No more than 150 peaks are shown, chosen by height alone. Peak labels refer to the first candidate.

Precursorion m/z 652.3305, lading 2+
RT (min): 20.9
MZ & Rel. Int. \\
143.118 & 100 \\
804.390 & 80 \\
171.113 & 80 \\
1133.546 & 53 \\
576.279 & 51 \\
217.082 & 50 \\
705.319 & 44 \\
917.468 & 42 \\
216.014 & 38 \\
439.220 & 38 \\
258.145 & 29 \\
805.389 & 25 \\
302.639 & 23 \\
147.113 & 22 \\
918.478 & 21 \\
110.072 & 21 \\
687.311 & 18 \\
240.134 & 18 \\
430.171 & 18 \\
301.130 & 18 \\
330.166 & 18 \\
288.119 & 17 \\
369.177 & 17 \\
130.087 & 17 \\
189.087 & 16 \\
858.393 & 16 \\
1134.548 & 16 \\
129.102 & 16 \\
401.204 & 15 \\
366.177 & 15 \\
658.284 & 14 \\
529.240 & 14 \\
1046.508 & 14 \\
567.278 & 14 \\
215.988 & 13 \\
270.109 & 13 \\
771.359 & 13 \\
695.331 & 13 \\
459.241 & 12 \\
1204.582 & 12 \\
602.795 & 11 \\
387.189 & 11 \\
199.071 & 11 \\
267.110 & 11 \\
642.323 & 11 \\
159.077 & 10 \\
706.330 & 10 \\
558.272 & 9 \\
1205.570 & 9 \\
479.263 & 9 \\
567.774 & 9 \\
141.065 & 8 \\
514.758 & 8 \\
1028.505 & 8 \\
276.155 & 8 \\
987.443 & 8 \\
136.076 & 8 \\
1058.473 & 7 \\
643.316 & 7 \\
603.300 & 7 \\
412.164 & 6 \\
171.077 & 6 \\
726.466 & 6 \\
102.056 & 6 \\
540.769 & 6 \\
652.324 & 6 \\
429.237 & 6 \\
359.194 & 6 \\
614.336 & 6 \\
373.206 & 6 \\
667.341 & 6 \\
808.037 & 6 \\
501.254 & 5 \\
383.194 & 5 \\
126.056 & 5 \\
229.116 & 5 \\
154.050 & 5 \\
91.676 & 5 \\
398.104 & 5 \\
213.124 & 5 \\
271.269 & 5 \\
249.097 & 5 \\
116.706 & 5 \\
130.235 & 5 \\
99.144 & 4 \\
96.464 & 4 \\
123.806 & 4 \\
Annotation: 102.06: immonium E, 110.07: immonium H, 129.10: y1-18, 130.09: y1-17, 136.08: immonium Y, 141.07: internal AS-18, 143.12: a2, 147.11: y1, 159.08: internal AS, 171.11: b2, 189.09: internal SE-28, 199.07: internal SE-18, 217.08: internal SE, 229.12: internal VE, 240.13: b3-18, 249.10: internal EH-18, 258.15: b3, 267.11: internal EH, 270.11: internal ASE-18, 276.16: y2, 288.12: internal ASE, 301.13: internal HY, 330.17: internal SEI, 359.19: a4, 366.18: internal VEH, 369.18: b4-18, 387.19: b4, 401.20: internal ASEI, 412.16: internal EHY-18, 429.24: internal SEIV, 430.17: internal EHY, 439.22: y3, 459.24: y7(2+), 479.26: internal IVEH, 514.76: b9(2+), 529.24: internal VEHY, 558.27: y4-18, 567.28: y9(2+), 567.77: y9(2+) 13C, 576.28: y4, 602.80: y10(2+), 603.30: y10(2+) 13C, 687.31: y5-18, 705.32: y5, 804.39: y6, 805.39: y6 13C, 917.47: y7, 918.48: y7 13C, 1028.51: b9, 1046.51: y8, 1133.55: y9, 1134.55: y9 13C, 1204.58: y10
Potential peptides:
1) VASEIVEHYEK [high]
Mods: none
Elemental formula: C58H90N14O20
Theoretical neutral mass: 1302.6456 Da
Mass error: +0.7 ppm
Protein match: Hypoxanthine phosphoribosyltransferase (EmuJ_000758800, A0A068YCV1)
Protein positions: 95-105
Taxon: Echinococcus multilocularis
Precursor neutral mass: 1302.646 Da
Stretches of unproven order: none

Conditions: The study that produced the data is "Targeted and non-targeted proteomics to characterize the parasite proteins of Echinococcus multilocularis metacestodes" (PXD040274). The sample material stems from Echinococcus multilocularis. Sample details: material: metacestode vesicle tissue; method: nanoLC C18, Q Exactive, data-dependent label-free. The peptides come from proteins digested with trypsin. Fragment ions were generated by HCD.